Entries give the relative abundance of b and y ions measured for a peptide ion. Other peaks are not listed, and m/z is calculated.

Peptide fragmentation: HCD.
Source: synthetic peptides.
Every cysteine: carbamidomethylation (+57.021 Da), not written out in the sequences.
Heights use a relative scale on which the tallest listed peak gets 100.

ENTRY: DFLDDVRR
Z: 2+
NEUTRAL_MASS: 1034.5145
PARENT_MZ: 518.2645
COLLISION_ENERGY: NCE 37
175.119 = 61.9 = y1, 263.103 = 44.1 = b2, 273.161 = 70.8 = y4²⁺, 330.675 = 10.4 = y5²⁺, 331.220 = 2.6 = y2, 376.187 = 4.6 = b3,
387.217 = 26.0 = y6²⁺, 430.288 = 16.3 = y3, 460.751 = 100.0 = y7²⁺, 491.214 = 3.5 = b4, 545.315 = 10.7 = y4, 606.241 = 2.1 = b5,
660.342 = 12.7 = y5, 705.309 = 0.9 = b6, 773.426 = 6.4 = y6, 861.410 = 4.4 = b7

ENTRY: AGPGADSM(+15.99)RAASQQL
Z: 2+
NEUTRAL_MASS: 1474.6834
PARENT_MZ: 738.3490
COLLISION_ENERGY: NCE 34
129.066 = 16.3 = b2, 132.102 = 15.2 = y1, 226.119 = 44.9 = b3, 260.160 = 64.0 = y2, 283.140 = 52.0 = b4, 354.177 = 57.1 = b5,
388.219 = 7.3 = y3, 430.190 = 3.9 = b9²⁺, 465.709 = 11.4 = b10²⁺, 469.204 = 12.3 = b6, 475.251 = 8.5 = y4, 501.227 = 9.9 = b11²⁺,
544.743 = 54.2 = b12²⁺, 546.288 = 3.5 = y5, 608.772 = 66.3 = b13²⁺, 625.793 = 3.7 = y12²⁺, 672.802 = 12.8 = b14²⁺, 674.320 = 100.0 = y13²⁺,
702.830 = 13.5 = y14²⁺, 773.426 = 24.9 = y7, 859.373 = 17.9 = b9, 920.462 = 10.7 = y8, 930.410 = 28.3 = b10, 1001.447 = 39.4 = b11,
1007.494 = 43.3 = y9, 1088.479 = 52.8 = b12, 1122.521 = 70.8 = y10, 1193.558 = 27.4 = y11, 1216.537 = 52.1 = b13, 1250.579 = 40.4 = y12,
1347.632 = 5.2 = y13

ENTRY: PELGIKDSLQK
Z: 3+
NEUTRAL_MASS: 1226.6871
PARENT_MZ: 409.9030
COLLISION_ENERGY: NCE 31
147.113 = 64.2 = y1, 227.103 = 100.0 = b2, 275.171 = 20.6 = y2, 340.187 = 20.2 = b3, 359.708 = 12.1 = y6²⁺, 397.208 = 58.3 = b4,
420.727 = 15.0 = b8²⁺, 444.761 = 31.9 = y8²⁺, 475.287 = 26.7 = y4, 501.303 = 55.7 = y9²⁺, 510.292 = 20.3 = b5, 565.824 = 55.8 = y10²⁺,
590.314 = 82.8 = y5, 718.409 = 35.9 = y6, 888.515 = 23.9 = y8